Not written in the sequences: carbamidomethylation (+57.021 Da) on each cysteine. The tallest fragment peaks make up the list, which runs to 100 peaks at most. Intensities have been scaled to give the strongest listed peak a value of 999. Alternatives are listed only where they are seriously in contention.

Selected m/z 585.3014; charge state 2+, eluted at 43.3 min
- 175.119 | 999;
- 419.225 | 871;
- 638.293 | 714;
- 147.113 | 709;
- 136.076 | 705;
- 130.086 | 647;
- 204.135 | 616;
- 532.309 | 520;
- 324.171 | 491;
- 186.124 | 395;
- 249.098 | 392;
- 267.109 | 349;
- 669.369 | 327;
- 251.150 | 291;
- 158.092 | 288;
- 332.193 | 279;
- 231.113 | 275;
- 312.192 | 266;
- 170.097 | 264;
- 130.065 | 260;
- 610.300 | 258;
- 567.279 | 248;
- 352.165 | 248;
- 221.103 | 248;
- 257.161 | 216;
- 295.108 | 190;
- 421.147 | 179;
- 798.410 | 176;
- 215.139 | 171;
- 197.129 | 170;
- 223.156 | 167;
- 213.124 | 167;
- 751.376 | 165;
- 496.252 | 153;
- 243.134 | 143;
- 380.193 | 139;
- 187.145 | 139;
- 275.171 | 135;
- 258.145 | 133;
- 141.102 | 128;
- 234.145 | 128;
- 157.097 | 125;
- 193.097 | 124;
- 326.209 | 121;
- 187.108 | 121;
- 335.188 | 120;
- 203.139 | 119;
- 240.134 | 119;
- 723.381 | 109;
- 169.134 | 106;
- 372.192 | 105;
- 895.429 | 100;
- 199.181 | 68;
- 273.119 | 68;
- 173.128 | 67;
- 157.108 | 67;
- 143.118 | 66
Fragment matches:
147.113  y1
204.135  y2
275.171  y3
332.193  y4
419.225  y5
532.309  y6
669.369  y7
335.188  y7++
798.410  y8
372.192  b3
638.293  b5
751.376  b6
895.429  b8
130.086  y1-NH3
186.124  y2-H2O
187.108  y2-NH3
257.161  y3-H2O
258.145  y3-NH3
231.113  a2
610.300  a5
723.381  a6
215.139  internal LE-CO
223.156  internal HL-CO
243.134  internal LE
249.098  internal EH-H2O
251.150  internal HL
267.109  internal EH
273.119  internal SGAG
380.193  internal LEH
Call: [Gln->pyro-Glu]-QFLEHLSGAGK
Confidence: 99%
Molecular formula: C53H80N14O16; Calculated monoisotopic mass: 1168.5877 Da; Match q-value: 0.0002; Protein match: ATP-dependent 6-phosphofructokinase (PFKP, A0A3Q2H4G7); Protein positions: 16-26; Neutral mass: 1168.588 Da

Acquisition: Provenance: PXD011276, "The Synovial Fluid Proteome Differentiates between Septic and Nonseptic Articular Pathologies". The biological source of the sample is Equus caballus. The sample: material: synovial fluid; health: osteoarthritis; extract: ProteoMiner low-abundance protein enrichment, on-bead tryptic digest. The peptides come from proteins digested with trypsin. Acquired on Q Exactive.